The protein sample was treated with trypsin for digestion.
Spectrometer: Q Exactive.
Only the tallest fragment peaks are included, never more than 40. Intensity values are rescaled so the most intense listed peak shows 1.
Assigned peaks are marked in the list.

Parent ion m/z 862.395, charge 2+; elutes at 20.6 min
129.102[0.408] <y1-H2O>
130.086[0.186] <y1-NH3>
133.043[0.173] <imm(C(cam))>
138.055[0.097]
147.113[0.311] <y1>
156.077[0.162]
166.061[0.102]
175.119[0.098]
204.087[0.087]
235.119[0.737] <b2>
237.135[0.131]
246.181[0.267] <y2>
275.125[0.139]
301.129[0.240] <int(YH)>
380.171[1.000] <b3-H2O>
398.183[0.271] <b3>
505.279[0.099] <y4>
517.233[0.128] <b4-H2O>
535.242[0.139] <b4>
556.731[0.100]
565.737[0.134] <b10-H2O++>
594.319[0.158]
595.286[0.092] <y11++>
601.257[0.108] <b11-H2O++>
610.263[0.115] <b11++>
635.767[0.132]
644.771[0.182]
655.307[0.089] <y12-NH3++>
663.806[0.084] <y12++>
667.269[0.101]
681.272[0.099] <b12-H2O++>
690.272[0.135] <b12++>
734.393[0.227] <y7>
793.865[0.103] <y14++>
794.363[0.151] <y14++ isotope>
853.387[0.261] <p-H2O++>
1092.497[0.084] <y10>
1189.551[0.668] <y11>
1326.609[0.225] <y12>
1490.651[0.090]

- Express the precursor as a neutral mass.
  Taking the proton mass 1.00728 off the m/z and then multiplying by 2 gives 1722.775 Da.

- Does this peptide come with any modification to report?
  Yes, the peptide has carbamidomethylation on C12.

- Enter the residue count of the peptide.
  It contains 15 residues.

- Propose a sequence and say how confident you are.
  1) HPYHPNEDGTAC[Carbamidomethyl]VVK, high